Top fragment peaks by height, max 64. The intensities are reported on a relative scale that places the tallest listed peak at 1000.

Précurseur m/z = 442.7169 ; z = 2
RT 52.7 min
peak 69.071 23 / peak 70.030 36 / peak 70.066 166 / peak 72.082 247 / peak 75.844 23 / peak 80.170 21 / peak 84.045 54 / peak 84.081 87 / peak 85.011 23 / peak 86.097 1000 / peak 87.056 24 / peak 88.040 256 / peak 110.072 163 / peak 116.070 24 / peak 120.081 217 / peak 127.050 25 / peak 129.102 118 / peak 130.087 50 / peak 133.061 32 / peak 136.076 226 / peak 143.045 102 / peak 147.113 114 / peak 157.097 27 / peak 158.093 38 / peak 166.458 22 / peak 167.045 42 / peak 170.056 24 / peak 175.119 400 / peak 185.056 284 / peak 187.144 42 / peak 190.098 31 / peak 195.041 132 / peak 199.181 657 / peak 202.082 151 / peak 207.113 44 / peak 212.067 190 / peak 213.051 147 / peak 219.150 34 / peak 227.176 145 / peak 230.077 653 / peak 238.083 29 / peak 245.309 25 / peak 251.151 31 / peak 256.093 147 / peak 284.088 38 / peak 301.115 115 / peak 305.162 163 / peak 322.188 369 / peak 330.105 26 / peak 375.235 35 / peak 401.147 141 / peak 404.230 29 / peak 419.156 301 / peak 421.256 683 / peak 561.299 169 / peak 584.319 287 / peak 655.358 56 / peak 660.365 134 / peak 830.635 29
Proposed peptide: DNAYVFR (confidence 0.99)
Chemical formula: C40H57N11O12
Calculated mass: 883.4188 Da
Bonds covered: 5 of 6
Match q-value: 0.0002
Measured neutral mass: 883.419 Da
Order not fixed by the main ion series: D1-N2
Assigned peaks: 72.082 Imm-V, 87.056 Imm-N, 88.040 a1+, 120.081 Imm-F, 136.076 Imm-Y, 158.093 y1-NH3+, 175.119 y1+, 202.082 a2+, 212.067 b2-H2O+, 213.051 b2-NH3+, 230.077 b2+, 284.088 b3-NH3+, 301.115 b3+, 305.162 y2-NH3+, 322.188 y2+, 404.230 y3-NH3+, 421.256 y3+, 584.319 y4+, 655.358 y5+

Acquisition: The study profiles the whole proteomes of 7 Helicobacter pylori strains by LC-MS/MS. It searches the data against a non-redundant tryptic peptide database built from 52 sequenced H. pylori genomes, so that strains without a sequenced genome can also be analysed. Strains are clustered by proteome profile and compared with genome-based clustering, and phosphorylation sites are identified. The sample: organism: Helicobacter pylori. The protein sample was treated with trypsin for digestion.